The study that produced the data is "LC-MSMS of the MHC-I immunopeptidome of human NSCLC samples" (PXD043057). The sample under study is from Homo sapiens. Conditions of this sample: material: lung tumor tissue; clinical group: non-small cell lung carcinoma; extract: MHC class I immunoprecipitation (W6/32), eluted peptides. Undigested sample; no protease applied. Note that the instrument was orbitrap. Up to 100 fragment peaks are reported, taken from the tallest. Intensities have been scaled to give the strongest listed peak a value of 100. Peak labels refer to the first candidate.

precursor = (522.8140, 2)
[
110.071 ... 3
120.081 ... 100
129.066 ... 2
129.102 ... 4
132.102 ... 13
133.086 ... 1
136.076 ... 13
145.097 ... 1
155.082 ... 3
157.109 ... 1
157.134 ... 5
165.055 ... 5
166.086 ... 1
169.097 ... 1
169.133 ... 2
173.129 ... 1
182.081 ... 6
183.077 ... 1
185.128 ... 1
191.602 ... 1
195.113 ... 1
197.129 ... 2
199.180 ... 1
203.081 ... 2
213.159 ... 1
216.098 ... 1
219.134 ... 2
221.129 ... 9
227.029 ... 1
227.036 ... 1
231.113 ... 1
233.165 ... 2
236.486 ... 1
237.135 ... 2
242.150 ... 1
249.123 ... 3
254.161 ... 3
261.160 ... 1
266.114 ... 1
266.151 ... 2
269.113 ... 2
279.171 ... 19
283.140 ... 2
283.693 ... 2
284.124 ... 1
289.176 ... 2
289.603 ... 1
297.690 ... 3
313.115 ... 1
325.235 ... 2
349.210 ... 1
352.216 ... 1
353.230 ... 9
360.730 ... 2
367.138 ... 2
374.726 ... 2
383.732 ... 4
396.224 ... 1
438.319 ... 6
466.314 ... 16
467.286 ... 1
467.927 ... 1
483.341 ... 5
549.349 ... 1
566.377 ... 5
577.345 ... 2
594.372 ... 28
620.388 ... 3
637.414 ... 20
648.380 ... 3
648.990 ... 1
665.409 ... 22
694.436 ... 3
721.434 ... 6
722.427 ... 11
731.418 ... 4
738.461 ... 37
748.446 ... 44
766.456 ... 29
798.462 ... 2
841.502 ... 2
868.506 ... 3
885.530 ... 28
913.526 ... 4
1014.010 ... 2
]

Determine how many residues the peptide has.
Its length is 9 residues.

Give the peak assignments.
imm(F) = 120.081; y1+ = 132.102; internal PV-CO = 169.133; internal PV = 197.129; internal VL = 213.159; internal TF-CO = 221.129; internal TF-H2O = 231.113; b2-NH3+ = 237.135; internal LQ = 242.150; internal TF = 249.123; b2+ = 254.161; y2-H2O+ = 261.160; y2+ = 279.171; b5-NH3++ = 289.176; b5++ = 297.690; a3+ = 325.235; b3+ = 353.230; b7-H2O++ = 374.726; b7++ = 383.732; a4+ = 438.319; b4+ = 466.314; a5+ = 566.377; b5-NH3+ = 577.345; b5+ = 594.372; a6+ = 637.414; b6-NH3+ = 648.380; b6+ = 665.409; a7+ = 738.461; b7-H2O+ = 748.446; b7+ = 766.456; a8+ = 885.530; b8+ = 913.526

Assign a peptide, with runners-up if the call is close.
RPVLQATFL
Probability correct: 99%

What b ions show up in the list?
b2, b3, b4, b5, b6, b7 and b8.

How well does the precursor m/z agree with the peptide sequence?
m/z calculated: 522.8137. Resulting error: +0.7 ppm.